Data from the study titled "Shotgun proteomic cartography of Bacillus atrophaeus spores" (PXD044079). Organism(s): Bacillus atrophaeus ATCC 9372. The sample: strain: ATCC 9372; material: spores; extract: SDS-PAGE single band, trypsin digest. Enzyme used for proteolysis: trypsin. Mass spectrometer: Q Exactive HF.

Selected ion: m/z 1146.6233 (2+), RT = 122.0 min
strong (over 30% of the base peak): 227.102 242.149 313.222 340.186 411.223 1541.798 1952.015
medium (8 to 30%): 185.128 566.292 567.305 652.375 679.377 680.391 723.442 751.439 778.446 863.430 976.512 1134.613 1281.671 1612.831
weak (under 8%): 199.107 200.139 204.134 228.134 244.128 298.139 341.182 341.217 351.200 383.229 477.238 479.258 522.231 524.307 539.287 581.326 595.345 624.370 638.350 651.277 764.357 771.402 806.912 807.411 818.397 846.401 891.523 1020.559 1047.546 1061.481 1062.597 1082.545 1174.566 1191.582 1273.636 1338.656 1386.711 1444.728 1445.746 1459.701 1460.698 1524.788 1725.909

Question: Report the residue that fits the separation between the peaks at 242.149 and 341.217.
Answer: Spacing 99.068 -> valine (V), residue mass 99.068.

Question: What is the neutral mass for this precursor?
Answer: Neutral mass: 2291.232 Da; formula: (m/z − 1.00728) × 2.

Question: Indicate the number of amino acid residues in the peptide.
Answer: The peptide is 22 residues long.

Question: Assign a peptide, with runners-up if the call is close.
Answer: LAGVPELAPYFNEIVISGAFGK
Conf.: 99%

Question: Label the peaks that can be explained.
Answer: y2 at 204.134; y3 at 351.200; y5 at 479.258; y6 at 566.292; y7 at 679.377; y8 at 778.446; y9 at 891.523; y10 at 1020.559; y11 at 1134.613; y12 at 1281.671; y13 at 1444.728; y14 at 1541.798; y14²⁺ at 771.402; y15 at 1612.831; y15²⁺ at 806.912; y16 at 1725.909; y18 at 1952.015; y18²⁺ at 976.512; b2 at 185.128; b3 at 242.149; b4 at 341.217; b6 at 567.305; b7 at 680.391; b8 at 751.439; y14-NH3 at 1524.788; a4 at 313.222; a8 at 723.442; internal PE-CO at 199.107; internal PE at 227.102; internal AGV at 228.134; internal PEL at 340.186; internal PELA at 411.223; internal PYFN at 522.231; internal PYFNE at 651.277; internal PYFNEI at 764.357; y15²⁺ isotope at 807.411

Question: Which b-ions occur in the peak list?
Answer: b2, b3, b4, b6, b7 and b8.

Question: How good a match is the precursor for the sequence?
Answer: With a calculated m/z of 1146.6174, the error comes to +5.2 ppm.

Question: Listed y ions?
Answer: y2, y3, y5, y6, y7, y8, y9, y10, y11, y12, y13, y14, y15, y16 and y18.

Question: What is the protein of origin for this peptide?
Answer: Phosphoserine phosphatase (BATR1942_12250, A0ABN3ZGJ0), residues 164 to 185.